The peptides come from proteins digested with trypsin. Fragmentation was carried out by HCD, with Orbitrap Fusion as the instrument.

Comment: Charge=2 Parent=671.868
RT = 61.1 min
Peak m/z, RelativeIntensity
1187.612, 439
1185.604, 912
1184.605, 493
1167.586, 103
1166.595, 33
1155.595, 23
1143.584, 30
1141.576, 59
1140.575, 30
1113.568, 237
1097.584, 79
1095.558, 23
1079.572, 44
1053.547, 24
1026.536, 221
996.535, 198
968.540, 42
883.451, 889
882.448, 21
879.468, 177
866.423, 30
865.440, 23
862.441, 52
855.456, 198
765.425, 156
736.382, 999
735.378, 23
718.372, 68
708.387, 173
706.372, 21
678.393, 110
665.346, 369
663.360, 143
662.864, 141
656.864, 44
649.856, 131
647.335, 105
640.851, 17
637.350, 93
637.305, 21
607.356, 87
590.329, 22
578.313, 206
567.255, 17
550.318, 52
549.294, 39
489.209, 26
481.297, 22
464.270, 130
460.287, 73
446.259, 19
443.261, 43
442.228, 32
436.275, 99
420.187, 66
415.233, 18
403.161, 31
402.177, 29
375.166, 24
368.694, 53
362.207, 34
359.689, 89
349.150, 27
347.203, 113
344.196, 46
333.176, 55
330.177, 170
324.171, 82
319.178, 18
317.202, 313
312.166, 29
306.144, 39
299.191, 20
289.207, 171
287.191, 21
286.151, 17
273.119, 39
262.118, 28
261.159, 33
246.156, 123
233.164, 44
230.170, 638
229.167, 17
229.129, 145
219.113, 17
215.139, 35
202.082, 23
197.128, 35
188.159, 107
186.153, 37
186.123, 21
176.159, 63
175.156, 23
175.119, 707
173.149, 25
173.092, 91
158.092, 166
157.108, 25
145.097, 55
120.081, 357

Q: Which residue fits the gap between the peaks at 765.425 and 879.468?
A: Measured gap 114.043 versus residue mass 114.043: a match to asparagine (N).

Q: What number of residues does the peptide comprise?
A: The peptide is 10 residues long.

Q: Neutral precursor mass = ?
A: With 1.00728 as the proton mass, (m/z − 1.00728) × 2 = 1341.721 Da.

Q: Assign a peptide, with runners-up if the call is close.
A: [TMT6plex]-SFNSAFITAR - 99%

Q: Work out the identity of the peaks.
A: 736.382 -> b5, 883.451 -> b6, 175.119 -> y1, 230.170 -> cleaved tag, 665.346 -> b4, 120.081 -> immonium F, 317.202 -> b1, 1026.536 -> y9, 578.313 -> b3, 996.535 -> b7, 855.456 -> a6, 879.468 -> y8, 708.387 -> a5, 289.207 -> a1, 330.177 -> y3-NH3, 158.092 -> y1-NH3, 765.425 -> y7, 229.129 -> y2-NH3, 663.360 -> p-NH3++, 662.864 -> p-H2O++, 464.270 -> b2, 246.156 -> y2, 347.203 -> y3, 678.393 -> y6, 647.335 -> b4-H2O, 436.275 -> a2, 637.350 -> a4, 173.092 -> internal TA, 607.356 -> y5, 1097.584 -> b8, 460.287 -> y4, 718.372 -> b5-H2O, 420.187 -> internal FNSA, 145.097 -> internal TA-CO, 862.441 -> y8-NH3, 550.318 -> a3, 344.196 -> internal FIT-H2O, 1079.572 -> b8-H2O, 233.164 -> internal FI-CO, 443.261 -> y4-NH3, 968.540 -> a7, 306.144 -> internal SAF, 273.119 -> internal NSA, 215.139 -> internal IT, 197.128 -> internal IT-H2O, 362.207 -> internal FIT, 261.159 -> internal FI, 866.423 -> b6-NH3, 262.118 -> internal FN, 349.150 -> internal FNS, 157.108 -> y1-H2O, 865.440 -> b6-H2O, 202.082 -> internal NS, 590.329 -> y5-NH3, 446.259 -> b2-H2O, 219.113 -> internal AF

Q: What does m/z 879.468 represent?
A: The peak at m/z 879.468 is assigned to y8, which represents the last 8 residues (NSAFITAR), charge 1+.

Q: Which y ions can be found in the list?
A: y1, y2, y3, y4, y5, y6, y7, y8 and y9.

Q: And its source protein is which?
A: Ubiquinone biosynthesis protein COQ9, mitochondrial (Coq9, Q8MKN0), residues 307 to 316.